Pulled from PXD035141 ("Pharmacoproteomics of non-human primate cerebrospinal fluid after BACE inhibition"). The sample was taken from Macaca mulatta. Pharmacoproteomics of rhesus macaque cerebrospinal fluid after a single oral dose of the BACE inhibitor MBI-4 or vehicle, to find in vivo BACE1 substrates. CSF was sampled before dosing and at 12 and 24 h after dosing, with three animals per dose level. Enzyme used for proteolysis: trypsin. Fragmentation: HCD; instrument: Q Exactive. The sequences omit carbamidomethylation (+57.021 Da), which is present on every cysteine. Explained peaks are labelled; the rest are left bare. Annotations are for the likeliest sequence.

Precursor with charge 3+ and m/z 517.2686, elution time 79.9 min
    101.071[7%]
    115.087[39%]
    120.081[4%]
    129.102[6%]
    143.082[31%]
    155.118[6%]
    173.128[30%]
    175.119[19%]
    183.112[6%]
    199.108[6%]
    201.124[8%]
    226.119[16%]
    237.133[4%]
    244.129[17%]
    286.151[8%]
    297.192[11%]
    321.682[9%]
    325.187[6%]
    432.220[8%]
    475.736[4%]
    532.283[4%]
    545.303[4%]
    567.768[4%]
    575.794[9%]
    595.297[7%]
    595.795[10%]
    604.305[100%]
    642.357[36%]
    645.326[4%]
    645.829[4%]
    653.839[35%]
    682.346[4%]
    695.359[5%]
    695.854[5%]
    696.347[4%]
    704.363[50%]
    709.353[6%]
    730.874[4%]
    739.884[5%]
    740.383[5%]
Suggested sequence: no reliable match